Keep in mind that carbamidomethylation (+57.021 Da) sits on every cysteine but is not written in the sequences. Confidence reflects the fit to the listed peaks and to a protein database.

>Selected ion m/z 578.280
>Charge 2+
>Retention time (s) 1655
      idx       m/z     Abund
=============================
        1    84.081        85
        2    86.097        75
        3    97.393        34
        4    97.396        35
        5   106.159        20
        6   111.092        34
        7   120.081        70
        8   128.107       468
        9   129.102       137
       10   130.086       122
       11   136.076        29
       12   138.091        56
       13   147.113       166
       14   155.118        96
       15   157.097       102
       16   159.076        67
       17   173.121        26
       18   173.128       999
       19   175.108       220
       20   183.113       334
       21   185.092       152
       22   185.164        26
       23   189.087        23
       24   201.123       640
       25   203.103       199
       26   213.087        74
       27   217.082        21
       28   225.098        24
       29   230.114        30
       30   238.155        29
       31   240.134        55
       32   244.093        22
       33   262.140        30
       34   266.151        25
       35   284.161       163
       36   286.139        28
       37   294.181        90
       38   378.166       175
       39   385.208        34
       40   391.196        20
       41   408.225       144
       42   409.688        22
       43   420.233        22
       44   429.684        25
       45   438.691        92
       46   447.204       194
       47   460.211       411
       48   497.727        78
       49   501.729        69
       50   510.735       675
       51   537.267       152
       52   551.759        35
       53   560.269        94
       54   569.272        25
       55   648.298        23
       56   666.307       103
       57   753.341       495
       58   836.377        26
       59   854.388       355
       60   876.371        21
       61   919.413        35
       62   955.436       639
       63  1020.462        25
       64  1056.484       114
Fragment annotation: 147.113 y1, 294.181 y2, 408.225 y3, 537.267 y4, 666.307 y5, 753.341 y6, 854.388 y7, 955.436 y8, 1056.484 y9, 201.123 b2, 129.102 y1-H2O, 130.086 y1-NH3, 391.196 y3-NH3, 648.298 y5-H2O, 836.377 y7-H2O, 183.113 b2-H2O, 284.161 b3-H2O, 385.208 b4-H2O, 173.128 a2, 569.272 precursor-H2O²⁺, 175.108 internal TT-CO, 185.092 internal TT-H2O, 189.087 internal TS, 203.103 internal TT, 217.082 internal SE, 244.093 internal EN, 84.081 imm(K-NH3), 120.081 imm(F)
Best match: VTTTSEENFK (confidence 0.99)
Chemical formula: C49H78N12O20; Monoisotopic mass: 1154.5455 Da; Matched intensity: 63%; Bonds covered: 9 of 9; Order not fixed by the main ion series: none

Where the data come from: Sample organism: Porites lobata. Conditions of this sample: material: coral fragment; extract: host S9 post-mitochondrial protein fraction, tryptic digest. The enzyme used for digestion was trypsin. The fragmentation method was HCD, and the measurements were made on Q Exactive.